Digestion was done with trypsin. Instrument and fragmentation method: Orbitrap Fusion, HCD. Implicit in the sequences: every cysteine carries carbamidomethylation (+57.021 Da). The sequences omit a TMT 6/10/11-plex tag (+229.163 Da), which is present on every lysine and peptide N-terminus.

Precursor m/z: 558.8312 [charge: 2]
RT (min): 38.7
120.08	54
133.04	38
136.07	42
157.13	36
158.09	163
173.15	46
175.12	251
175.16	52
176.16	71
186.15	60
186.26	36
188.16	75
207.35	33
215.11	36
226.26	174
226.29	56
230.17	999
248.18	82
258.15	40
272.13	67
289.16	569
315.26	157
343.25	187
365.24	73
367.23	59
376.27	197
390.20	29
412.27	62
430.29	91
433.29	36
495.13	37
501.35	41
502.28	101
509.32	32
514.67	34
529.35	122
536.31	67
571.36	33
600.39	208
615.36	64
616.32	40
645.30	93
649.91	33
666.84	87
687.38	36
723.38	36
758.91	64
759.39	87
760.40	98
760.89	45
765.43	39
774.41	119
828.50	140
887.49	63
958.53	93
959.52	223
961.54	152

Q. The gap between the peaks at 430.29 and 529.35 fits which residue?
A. gap=99.06; residue=valine (V); residue mass=99.07

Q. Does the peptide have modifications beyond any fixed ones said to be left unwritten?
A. Modifications to report: none.

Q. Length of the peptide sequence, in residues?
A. Peptide length = 9 residues.

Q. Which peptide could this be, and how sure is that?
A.
1. LSVALDGGR (99%)

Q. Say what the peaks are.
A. 158.09 = y1-NH3, 175.12 = y1, 215.11 = y2-NH3, 230.17 = cleaved tag, 258.15 = int. SVA, 272.13 = y3-NH3, 289.16 = y3, 315.26 = a1, 343.25 = b1, 412.27 = b2-H2O, 430.29 = b2, 529.35 = b3, 600.39 = b4, 687.38 = y7, 774.41 = y8, 828.50 = b6

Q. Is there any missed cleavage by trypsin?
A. No missed sites.

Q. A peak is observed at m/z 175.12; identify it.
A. The ion y1 gives the peak at m/z 175.12; it corresponds to the last residue (R), charge 1+.